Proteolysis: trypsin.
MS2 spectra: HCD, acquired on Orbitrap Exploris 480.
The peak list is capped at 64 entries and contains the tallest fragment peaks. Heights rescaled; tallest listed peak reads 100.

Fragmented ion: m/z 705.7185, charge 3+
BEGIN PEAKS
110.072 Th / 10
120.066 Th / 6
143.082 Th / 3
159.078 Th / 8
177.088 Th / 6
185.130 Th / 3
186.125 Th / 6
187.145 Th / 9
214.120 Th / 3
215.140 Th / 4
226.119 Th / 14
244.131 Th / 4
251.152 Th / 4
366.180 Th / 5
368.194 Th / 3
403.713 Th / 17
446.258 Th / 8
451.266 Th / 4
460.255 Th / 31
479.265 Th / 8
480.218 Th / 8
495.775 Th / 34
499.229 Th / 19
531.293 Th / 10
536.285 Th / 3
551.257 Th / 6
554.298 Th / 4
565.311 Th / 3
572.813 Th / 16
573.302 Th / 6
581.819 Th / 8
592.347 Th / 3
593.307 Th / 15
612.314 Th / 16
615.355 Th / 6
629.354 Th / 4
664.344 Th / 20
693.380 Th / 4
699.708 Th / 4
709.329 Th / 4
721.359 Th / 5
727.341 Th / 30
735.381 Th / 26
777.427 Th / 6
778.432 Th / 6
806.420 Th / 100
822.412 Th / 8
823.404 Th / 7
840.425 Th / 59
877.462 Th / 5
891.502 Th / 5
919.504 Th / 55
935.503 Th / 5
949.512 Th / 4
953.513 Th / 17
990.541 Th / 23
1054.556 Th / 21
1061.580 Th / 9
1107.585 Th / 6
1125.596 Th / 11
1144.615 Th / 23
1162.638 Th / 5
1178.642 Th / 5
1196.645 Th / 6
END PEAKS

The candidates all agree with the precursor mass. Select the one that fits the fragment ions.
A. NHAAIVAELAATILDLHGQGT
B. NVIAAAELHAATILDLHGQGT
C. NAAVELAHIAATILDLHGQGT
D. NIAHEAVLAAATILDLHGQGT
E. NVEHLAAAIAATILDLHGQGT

NVEHLAAAIAATILDLHGQGT, listed as E. Tally of matched b and y ions: 20 for A, 19 for B, 20 for C, 20 for D and 24 for E.

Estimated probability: 0.99
Labelled peaks: 120.066: y1; 177.088: y2; 499.229: y5; 612.314: y6; 727.341: y7; 840.425: y8; 953.513: y9; 1054.556: y10; 1125.596: y11; 214.120: b2; 480.218: b4; 593.307: b5; 664.344: b6; 735.381: b7; 368.194: b7++; 806.420: b8; 403.713: b8++; 919.504: b9; 460.255: b9++; 990.541: b10; 495.775: b10++; 1061.580: b11; 531.293: b11++; 581.819: b12++; 159.078: y2-H2O; 709.329: y7-H2O; 822.412: y8-H2O; 823.404: y8-NH3; 935.503: y9-H2O; 1107.585: y11-H2O; 554.298: y11-H2O++; 1144.615: b12-H2O; 572.813: b12-H2O++; 573.302: b12-NH3++; 629.354: b13-H2O++; 186.125: a2; 565.311: a5; 699.708: prec-H2O+++; 143.082: AA internal; 185.130: LA internal; 187.145: TI-CO internal; 215.140: TI internal; 226.119: AAT-H2O internal; 244.131: AAT internal; 251.152: HL internal; 366.180: VEH internal; 479.265: VEHL internal; 110.072: Imm-H